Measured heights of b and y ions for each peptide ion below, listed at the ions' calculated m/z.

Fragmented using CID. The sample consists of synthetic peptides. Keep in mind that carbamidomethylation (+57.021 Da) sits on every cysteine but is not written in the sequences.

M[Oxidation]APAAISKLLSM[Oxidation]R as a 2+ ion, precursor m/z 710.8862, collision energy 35
409.186;59 <y3>,458.207;88 <b5>,517.805;29 <y9++>,
522.270;88 <y4>,571.291;118 <b6>,601.850;1000 <y11++>,
635.354;118 <y5>,637.368;59 <y12++>,763.449;59 <y6>,
786.418;88 <b8>,850.482;265 <y7>,899.502;88 <b9>,
963.566;147 <y8>,1012.586;59 <b10>,1034.603;59 <y9>,
1202.693;147 <y11>

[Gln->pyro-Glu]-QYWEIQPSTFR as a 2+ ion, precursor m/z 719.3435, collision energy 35
322.187;20 <y2>,423.235;20 <y3>,461.182;60 <b3>,
510.267;20 <y4>,582.296;50 <y9++>,590.225;320 <b4>,
607.320;1000 <y5>,663.828;10 <y10++>,703.309;670 <b5>,
735.378;390 <y6>,831.367;200 <b6>,848.462;90 <y7>,
928.420;10 <b7>,977.505;20 <y8>,1015.452;20 <b8>

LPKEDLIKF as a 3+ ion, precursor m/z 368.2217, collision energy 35
166.086;10 <y1>,292.158;40 <b5++>,294.181;20 <y2>,
339.239;10 <b3>,348.700;40 <b6++>,407.265;50 <y3>,
446.761;40 <y7++>,495.287;1000 <y8++>,520.349;20 <y4>,
583.309;10 <b5>,696.393;10 <b6>

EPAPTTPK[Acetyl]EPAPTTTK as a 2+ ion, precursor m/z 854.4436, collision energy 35
349.208;30 <y3>,450.256;10 <y4>,547.309;270 <y5>,
556.303;120 <y10++>,597.288;20 <b6>,606.827;60 <y11++>,
618.346;10 <y6>,705.877;410 <y13++>,715.398;370 <y7>,
741.396;160 <y14++>,789.922;20 <y15++>,844.441;90 <y8>,
864.446;20 <b8>,993.489;30 <b9>,1014.547;30 <y9>,
1111.599;1000 <y10>,1161.579;30 <b11>,1212.647;170 <y11>,
1313.695;10 <y12>,1410.747;50 <y13>

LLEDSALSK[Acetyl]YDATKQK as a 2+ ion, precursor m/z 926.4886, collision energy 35
275.171;30 <y2>,356.218;10 <b3>,403.266;80 <y3>,
471.245;70 <b4>,500.271;40 <b9++>,504.314;110 <y4>,
512.277;20 <y8++>,555.793;20 <y9++>,558.277;50 <b5>,
575.351;300 <y5>,612.335;30 <y10++>,629.314;110 <b6>,
647.854;30 <y11++>,674.835;100 <b12++>,690.378;280 <y6>,
691.370;360 <y12++>,725.359;30 <b13++>,742.398;110 <b7>,
748.883;220 <y13++>,789.406;20 <b14++>,813.404;320 <y14++>,
829.430;50 <b8>,853.441;480 <y7>,869.947;140 <y15++>,
999.536;70 <b9>,1023.547;310 <y8>,1110.579;1000 <y9>,
1162.599;50 <b10>,1223.663;460 <y10>,1277.626;180 <b11>,
1294.700;190 <y11>,1348.663;60 <b12>,1381.732;150 <y12>,
1449.711;30 <b13>,1496.759;80 <y13>,1577.806;40 <b14>,
1625.802;70 <y14>,1705.864;60 <b15>

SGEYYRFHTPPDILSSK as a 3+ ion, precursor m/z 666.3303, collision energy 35
274.103;37 <b3>,321.177;37 <y3>,380.216;37 <y7++>,
428.742;852 <y8++>,434.261;37 <y4>,479.266;111 <y9++>,
520.733;296 <b8++>,547.345;296 <y5>,571.257;704 <b9++>,
600.230;74 <b5>,619.783;74 <b10++>,621.330;74 <y11++>,
699.380;37 <y12++>,725.823;148 <b12++>,756.331;74 <b6>,
759.425;296 <y7>,780.912;222 <y13++>,782.365;74 <b13++>,
838.907;111 <b14++>,856.477;1000 <y8>,862.444;148 <y14++>,
882.423;74 <b15++>,903.400;74 <b7>,925.939;74 <b16++>,
926.965;148 <y15++>,957.525;148 <y9>,1040.458;74 <b8>,
1141.506;222 <b9>

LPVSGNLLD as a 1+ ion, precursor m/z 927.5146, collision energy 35
310.213;85 <b3>,397.245;73 <b4>,454.266;85 <b5>,
531.277;49 <y5>,568.309;488 <b6>,618.309;281 <y6>,
681.393;1000 <b7>,717.378;61 <y7>,794.477;866 <b8>,
814.430;390 <y8>

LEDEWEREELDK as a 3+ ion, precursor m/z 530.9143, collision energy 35
243.134;90 <b2>,358.161;10 <b3>,395.209;10 <y6++>,
459.730;10 <y7++>,552.770;40 <y8++>,617.291;60 <y9++>,
674.804;1000 <y10++>,722.815;10 <b11++>,739.326;320 <y11++>

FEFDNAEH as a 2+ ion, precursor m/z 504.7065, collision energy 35
277.118;340 <b2>,285.119;20 <y2>,356.156;20 <y3>,
366.651;20 <y6++>,424.187;60 <b3>,431.172;20 <y7++>,
470.199;200 <y4>,539.214;30 <b4>,585.226;120 <y5>,
653.257;10 <b5>,724.294;10 <b6>,732.295;1000 <y6>,
861.337;40 <y7>

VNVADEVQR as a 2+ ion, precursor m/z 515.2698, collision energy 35
175.119;60 <y1>,214.119;540 <b2>,303.178;110 <y2>,
313.187;370 <b3>,384.224;140 <b4>,402.246;90 <y3>,
408.714;40 <y7++>,465.736;60 <y8++>,499.251;80 <b5>,
531.289;150 <y4>,628.294;50 <b6>,646.315;560 <y5>,
717.353;1000 <y6>,727.362;50 <b7>,816.421;660 <y7>,
855.421;80 <b8>,930.464;40 <y8>

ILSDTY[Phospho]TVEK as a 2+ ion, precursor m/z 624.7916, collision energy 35
227.175;120 <b2>,276.155;20 <y2>,314.207;30 <b3>,
429.234;30 <b4>,476.271;20 <y4>,511.708;100 <y8++>,
530.282;50 <b5>,568.250;150 <y9++>,719.301;70 <y5>,
773.312;10 <b6>,820.349;90 <y6>,935.376;120 <y7>,
973.428;10 <b8>,1022.408;1000 <y8>,1102.470;20 <b9>,
1135.492;30 <y9>

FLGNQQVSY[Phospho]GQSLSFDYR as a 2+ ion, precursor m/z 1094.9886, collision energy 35
338.182;210 <y2>,432.224;20 <b4>,453.209;90 <y3>,
560.283;50 <b5>,600.278;140 <y4>,687.310;620 <y5>,
688.341;140 <b6>,787.410;120 <b7>,800.394;190 <y6>,
815.351;20 <y13++>,874.442;40 <b8>,879.380;20 <y14++>,
887.426;450 <y7>,936.402;30 <y15++>,964.912;200 <y16++>,
1015.484;70 <y8>,1021.454;50 <y17++>,1072.506;590 <y9>,
1117.471;70 <b9>,1174.493;30 <b10>,1302.551;160 <b11>,
1315.535;240 <y10>,1389.583;50 <b12>,1402.568;1000 <y11>,
1501.636;350 <y12>,1502.667;310 <b13>,1589.700;40 <b14>,
1629.694;20 <y13>,1736.768;40 <b15>,1851.795;150 <b16>,
1928.818;10 <y16>

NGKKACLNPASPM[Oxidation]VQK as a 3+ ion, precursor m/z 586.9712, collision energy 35
275.171;37 <y2>,309.668;12 <y5++>,353.184;25 <y6++>,
374.240;25 <y3>,386.710;74 <b7++>,428.262;123 <b4>,
437.229;531 <y8++>,443.732;198 <b8++>,492.258;62 <b9++>,
494.250;49 <y9++>,499.299;321 <b5>,521.275;25 <y4>,
527.777;198 <b10++>,550.792;173 <y10++>,571.293;123 <b11++>,
618.328;333 <y5>,619.819;99 <b12++>,630.807;12 <y11++>,
659.329;37 <b6>,693.337;74 <b13++>,705.360;654 <y6>,
730.373;86 <y13++>,742.871;62 <b14++>,772.413;136 <b7>,
776.397;161 <y7>,794.421;37 <y14++>,806.900;111 <b15++>,
822.932;25 <y15++>,873.450;1000 <y8>,886.456;271 <b8>,
987.493;49 <y9>